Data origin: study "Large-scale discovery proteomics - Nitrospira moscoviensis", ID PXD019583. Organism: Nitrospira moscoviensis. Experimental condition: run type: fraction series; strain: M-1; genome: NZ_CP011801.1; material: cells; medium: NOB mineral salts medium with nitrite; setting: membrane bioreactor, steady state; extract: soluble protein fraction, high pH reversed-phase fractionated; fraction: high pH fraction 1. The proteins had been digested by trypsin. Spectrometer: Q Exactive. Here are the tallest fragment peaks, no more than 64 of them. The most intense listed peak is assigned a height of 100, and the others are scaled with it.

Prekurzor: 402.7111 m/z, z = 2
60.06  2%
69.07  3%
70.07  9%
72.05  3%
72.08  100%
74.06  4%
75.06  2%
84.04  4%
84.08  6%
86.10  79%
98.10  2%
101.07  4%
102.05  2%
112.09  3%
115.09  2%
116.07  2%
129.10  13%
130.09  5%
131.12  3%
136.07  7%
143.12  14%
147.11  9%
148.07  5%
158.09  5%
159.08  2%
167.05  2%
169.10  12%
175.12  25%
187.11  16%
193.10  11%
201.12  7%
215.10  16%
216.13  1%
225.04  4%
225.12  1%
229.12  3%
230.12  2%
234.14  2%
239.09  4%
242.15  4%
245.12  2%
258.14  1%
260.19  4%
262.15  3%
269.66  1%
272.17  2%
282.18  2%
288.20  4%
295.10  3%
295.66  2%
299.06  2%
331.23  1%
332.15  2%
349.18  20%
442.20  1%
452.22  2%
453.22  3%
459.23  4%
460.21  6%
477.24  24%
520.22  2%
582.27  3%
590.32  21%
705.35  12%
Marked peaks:
- 72.08: imm. V
- 84.04: imm. Q-NH3
- 86.10: imm. L/I
- 101.07: imm. Q
- 112.09: imm. R-NH3
- 158.09: y1-NH3
- 175.12: y1
- 187.11: a2
- 201.12: internal DI-CO
- 215.10: b2
- 229.12: internal DI
- 230.12: y4-H2O++
- 242.15: internal IQ
- 245.12: y2-NH3
- 262.15: y2
- 295.66: y5++
- 332.15: y3-NH3
- 349.18: y3
- 459.23: y4-H2O
- 460.21: y4-NH3
- 477.24: y4
- 590.32: y5
- 705.35: y6
Suggested sequence: VDIQSSR
Match confidence: 99%
Modified residues: none; Cleavages seen: 6 of 6; Protein's organism: Nitrospira moscoviensis; Observed mass: 803.408 Da; Stretches of unproven order: none